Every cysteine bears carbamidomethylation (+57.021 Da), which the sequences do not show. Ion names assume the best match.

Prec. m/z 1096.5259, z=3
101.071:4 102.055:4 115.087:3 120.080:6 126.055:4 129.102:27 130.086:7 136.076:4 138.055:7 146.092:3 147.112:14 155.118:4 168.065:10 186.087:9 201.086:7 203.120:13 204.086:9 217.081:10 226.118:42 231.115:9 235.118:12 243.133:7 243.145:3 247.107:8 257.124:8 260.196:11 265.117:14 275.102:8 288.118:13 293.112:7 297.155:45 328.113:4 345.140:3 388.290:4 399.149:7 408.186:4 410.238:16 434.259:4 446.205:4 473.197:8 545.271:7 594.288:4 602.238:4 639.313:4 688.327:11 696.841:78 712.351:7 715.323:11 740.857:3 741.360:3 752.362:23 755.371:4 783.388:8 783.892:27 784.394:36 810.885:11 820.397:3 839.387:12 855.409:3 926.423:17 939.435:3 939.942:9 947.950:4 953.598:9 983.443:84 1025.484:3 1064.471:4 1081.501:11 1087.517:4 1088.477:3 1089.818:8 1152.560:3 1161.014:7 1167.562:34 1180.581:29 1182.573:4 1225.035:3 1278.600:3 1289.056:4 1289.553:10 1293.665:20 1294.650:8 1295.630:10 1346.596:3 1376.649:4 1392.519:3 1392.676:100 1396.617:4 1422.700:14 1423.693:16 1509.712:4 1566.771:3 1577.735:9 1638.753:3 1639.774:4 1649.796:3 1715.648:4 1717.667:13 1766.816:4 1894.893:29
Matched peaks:
| m/z | ion |
|---|---|
| 101.071 | immonium Q |
| 102.055 | immonium E |
| 129.102 | y1-H2O |
| 130.086 | y1-NH3 |
| 147.112 | y1 |
| 186.087 | int(GQ) |
| 201.086 | int(EA) |
| 203.120 | a2 |
| 217.081 | int(ES) |
| 226.118 | int(QP) |
| 231.115 | b2 |
| 243.133 | int(LE) |
| 257.124 | int(AGQ) |
| 260.196 | y2 |
| 288.118 | int(SEA) |
| 297.155 | int(PQA) |
| 345.140 | int(SEAG) |
| 410.238 | int(PQAL) |
| 434.259 | y4 |
| 446.205 | int(MSNL) |
| 545.271 | b5 |
| 594.288 | y5 |
| 639.313 | y13-H2O(2+) |
| 688.327 | y14-NH3(2+) |
| 696.841 | y14(2+) |
| 752.362 | y7 |
| 755.371 | b14(2+) |
| 810.885 | b15-H2O(2+) |
| 839.387 | y8 |
| 855.409 | b16(2+) |
| 926.423 | y9 |
| 939.435 | b18-NH3(2+) |
| 939.942 | b18-NH3(2+) 13C |
| 947.950 | b18(2+) |
| 983.443 | y10 |
| 1064.471 | b10-NH3 |
| 1081.501 | b10 |
| 1087.517 | b21-NH3(2+) |
| 1152.560 | b22(2+) |
| 1167.562 | y12 |
| 1180.581 | b11 |
| 1278.600 | y13-NH3 |
| 1293.665 | b12 |
| 1295.630 | y13 |
| 1392.676 | y14 |
| 1422.700 | b13 |
| 1423.693 | b13 13C |
| 1766.816 | b17 |
| 1894.893 | b18 |
ID: VMSNLVEHNGVLESEAGQPQALGSSGTCSSLK at M+1 - 0.90
Modified residues: only the fixed ones
Chemical formula: C135H224N40O51S2
Bonds covered: 20 of 31
Protein: Ribosomal RNA processing protein 1 homolog B (RRP1B, Q14684)
Organism: Homo sapiens
Residues whose order the peaks leave open: V1-M2, S3-L5, V6-G10, E15-A16, A21-L22, G26-T27

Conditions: Origin (species): Homo sapiens. The peptides come from proteins digested with trypsin. Which fragmentation method? HCD.